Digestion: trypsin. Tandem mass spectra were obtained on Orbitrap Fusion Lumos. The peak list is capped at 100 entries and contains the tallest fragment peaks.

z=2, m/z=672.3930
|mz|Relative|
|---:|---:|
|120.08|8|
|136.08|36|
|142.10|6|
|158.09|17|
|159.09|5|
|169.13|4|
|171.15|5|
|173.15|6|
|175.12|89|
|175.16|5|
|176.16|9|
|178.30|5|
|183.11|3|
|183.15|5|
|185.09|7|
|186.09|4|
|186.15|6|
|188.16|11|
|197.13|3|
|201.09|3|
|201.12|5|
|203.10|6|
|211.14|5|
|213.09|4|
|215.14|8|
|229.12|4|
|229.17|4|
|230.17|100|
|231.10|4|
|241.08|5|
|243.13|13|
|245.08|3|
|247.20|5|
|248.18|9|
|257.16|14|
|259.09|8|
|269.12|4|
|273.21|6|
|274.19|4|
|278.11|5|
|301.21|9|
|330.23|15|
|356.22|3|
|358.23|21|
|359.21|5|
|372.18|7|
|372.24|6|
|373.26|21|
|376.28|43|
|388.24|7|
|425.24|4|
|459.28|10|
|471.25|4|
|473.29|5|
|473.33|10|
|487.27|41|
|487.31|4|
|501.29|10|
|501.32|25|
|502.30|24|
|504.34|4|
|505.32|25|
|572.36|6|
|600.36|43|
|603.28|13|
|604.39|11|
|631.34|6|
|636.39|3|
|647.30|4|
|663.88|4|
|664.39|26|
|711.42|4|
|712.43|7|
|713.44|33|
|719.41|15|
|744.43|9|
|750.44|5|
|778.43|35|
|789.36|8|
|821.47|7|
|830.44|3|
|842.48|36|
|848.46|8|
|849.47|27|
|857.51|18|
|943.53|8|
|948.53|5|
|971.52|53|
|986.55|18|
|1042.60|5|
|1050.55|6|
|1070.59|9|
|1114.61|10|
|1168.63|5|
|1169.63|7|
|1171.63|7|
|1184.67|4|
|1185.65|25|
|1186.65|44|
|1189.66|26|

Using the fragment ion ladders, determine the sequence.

Taking the precursor at m/z 672.3930 with its charge of 2+, we get a neutral mass of 1342.771 Da.

Beginning at water plus a proton (19.018), read the y ions from the C-terminus:
y1 175.12: +156.10 = R
y2 274.19: +99.07 = V
y3 373.26: +99.07 = V
y4 502.30: +129.04 = E
y5 631.34: +129.04 = E
y6 744.43: +113.09 = L/I
y7 857.51: +113.08 = L/I
y8 986.55: +129.04 = E
From the final y ion to the full peptide (MH+): 357.23 = Q with the terminal +229.16

Series: b; read from: N-terminus; start: a proton (1.007):
b1 358.23: +357.22 = Q with the terminal +229.16
b2 487.27: +129.04 = E
b3 600.36: +113.09 = L/I
b4 713.44: +113.08 = L/I
b5 842.48: +129.04 = E
b6 971.52: +129.04 = E
b7 1070.59: +99.07 = V
Delta (MH+ - H2O - last b): 255.18 = a gap, perhaps R + V

The peptide matched here is (tmt)-QEILEEVVR; its mass is calculated as 1342.766 Da. The mass differences alone cannot distinguish L from I.

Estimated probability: 99%
Peak labels: 158.09 -> y1-NH3 | 175.12 -> y1 | 230.17 -> whole tag | 257.16 -> y2-NH3 | 274.19 -> y2 | 330.23 -> a1 | 356.22 -> int EIL | 358.23 -> b1 | 372.18 -> int LEE | 373.26 -> y3 | 459.28 -> a2 | 471.25 -> int LEEV | 487.27 -> b2 | 502.30 -> y4 | 572.36 -> a3 | 600.36 -> b3 | 631.34 -> y5 | 663.88 -> prec-NH3++ | 713.44 -> b4 | 744.43 -> y6 | 842.48 -> b5 | 857.51 -> y7 | 943.53 -> a6 | 971.52 -> b6 | 986.55 -> y8 | 1042.60 -> a7 | 1070.59 -> b7